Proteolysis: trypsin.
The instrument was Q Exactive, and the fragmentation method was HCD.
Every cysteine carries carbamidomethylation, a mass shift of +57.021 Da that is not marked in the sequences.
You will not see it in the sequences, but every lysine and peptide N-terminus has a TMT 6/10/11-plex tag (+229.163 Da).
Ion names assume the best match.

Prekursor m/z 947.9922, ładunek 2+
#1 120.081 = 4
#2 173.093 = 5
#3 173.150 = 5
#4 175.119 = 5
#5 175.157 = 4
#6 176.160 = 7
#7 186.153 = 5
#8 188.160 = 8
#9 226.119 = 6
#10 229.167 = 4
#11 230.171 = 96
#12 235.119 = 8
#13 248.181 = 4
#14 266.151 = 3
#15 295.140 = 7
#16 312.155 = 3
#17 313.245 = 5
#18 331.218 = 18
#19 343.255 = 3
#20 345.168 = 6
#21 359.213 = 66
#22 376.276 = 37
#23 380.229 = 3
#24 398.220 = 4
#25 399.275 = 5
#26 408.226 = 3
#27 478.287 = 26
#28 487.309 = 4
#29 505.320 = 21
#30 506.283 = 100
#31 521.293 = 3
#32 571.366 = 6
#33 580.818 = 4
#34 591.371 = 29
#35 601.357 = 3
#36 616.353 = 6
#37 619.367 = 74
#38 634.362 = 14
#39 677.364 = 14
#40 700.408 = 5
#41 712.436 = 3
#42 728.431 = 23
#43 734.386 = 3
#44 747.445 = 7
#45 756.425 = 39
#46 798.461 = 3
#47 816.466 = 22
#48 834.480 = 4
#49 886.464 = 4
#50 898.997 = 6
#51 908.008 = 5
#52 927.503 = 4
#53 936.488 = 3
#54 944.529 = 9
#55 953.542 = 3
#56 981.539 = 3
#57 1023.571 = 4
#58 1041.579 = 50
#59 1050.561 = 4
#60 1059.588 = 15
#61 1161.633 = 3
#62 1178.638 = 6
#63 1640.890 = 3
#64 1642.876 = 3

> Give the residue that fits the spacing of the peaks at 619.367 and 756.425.
With a residue mass of 137.059, histidine (H) matches the gap of 137.058.

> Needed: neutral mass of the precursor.
1893.970 Da [(m/z − 1.00728) × 2].

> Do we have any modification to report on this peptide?
Yes. Modification list: phosphorylation on S7.

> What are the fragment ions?
506.283 → b2+
230.171 → whole tag
619.367 → b3+
359.213 → b1+
1041.579 → y7-H3PO4+
756.425 → b4+
376.276 → y1+
591.371 → a3+
478.287 → a2+
728.431 → a4+
816.466 → y5-H3PO4+
505.320 → y2+
331.218 → a1+
634.362 → y3+
944.529 → y6-H3PO4+
235.119 → internal-HP
747.445 → y4+
616.353 → y3-H2O+
898.997 → precursor-H3PO4++
226.119 → internal-PQ
1178.638 → y8-H3PO4+
487.309 → y2-H2O+
398.220 → internal-FIH
1050.561 → b7-H3PO4+
120.081 → imm F
981.539 → b6+
601.357 → b3-H2O+
521.293 → y7-H3PO4++
953.542 → a6+

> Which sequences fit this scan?
EFIHPQS(ph)IEEK
ID confidence: 99%

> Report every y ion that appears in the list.
y1, y2, y3 and y4.